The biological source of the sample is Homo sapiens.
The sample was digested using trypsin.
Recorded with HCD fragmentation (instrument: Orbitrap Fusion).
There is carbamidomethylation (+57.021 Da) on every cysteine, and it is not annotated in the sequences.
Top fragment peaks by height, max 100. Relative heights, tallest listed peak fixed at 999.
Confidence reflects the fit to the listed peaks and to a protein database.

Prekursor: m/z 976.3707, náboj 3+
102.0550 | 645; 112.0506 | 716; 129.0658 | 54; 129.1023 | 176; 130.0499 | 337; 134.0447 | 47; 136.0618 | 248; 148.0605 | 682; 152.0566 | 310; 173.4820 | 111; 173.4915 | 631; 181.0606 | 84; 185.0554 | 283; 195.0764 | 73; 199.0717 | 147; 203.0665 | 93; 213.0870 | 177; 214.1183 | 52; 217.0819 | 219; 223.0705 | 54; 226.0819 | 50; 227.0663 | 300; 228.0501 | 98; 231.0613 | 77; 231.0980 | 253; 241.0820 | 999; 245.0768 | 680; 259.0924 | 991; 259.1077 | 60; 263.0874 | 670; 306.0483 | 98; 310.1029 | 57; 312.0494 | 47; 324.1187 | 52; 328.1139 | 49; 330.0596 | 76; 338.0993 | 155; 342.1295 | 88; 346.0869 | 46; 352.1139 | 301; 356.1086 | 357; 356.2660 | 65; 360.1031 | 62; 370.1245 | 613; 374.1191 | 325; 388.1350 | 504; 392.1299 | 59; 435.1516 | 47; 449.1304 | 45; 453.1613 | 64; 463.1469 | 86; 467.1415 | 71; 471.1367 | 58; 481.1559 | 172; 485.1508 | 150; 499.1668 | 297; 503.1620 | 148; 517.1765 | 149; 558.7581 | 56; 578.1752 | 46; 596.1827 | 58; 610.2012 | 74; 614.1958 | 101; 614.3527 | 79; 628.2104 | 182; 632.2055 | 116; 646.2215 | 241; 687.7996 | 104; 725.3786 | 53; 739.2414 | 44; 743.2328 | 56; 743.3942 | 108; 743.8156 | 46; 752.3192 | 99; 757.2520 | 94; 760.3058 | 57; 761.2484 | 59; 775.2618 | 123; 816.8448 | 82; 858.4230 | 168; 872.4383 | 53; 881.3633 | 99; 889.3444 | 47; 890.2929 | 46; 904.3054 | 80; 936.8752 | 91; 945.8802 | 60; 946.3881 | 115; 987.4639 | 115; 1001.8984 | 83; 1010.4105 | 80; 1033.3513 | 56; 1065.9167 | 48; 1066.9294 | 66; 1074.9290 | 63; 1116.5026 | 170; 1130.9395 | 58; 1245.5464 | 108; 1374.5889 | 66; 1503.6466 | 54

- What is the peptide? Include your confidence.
  KKVEEEDEEEEEEEEEEEEEEDE, 99%

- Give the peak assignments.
  - imm. E, 102.06
- b_2^2, 129.10
- y_1-H2O, 130.05
- y_1, 148.06
- y_2-H2O, 245.08
- y_2, 263.09
- b_3, 356.27
- internal EEE-H2O, 370.12
- y_3-H2O, 374.12
- internal EEE, 388.14
- y_3, 392.13
- y_4-H2O, 503.16
- internal EEEE, 517.18
- b_9^2, 558.76
- b_5, 614.35
- y_5-H2O, 632.21
- b_11^2, 687.80
- b_6-H2O, 725.38
- b_6, 743.39
- b_12-NH3^2, 743.82
- b_12^2, 752.32
- y_6-H2O, 761.25
- b_13^2, 816.84
- b_7, 858.42
- b_14^2, 881.36
- y_7-H2O, 890.29
- b_15-H2O^2, 936.88
- b_15^2, 945.88
- b_15^2 13C, 946.39
- b_8, 987.46
- b_16-NH3^2, 1001.90
- b_16^2, 1010.41
- b_17-H2O^2, 1065.92
- b_17^2, 1074.93
- b_9, 1116.50
- b_18-NH3^2, 1130.94
- b_10, 1245.55
- b_11, 1374.59
- b_12, 1503.65

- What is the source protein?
  High mobility group protein B3 (HMGB3, O15347), residues 178 to 200.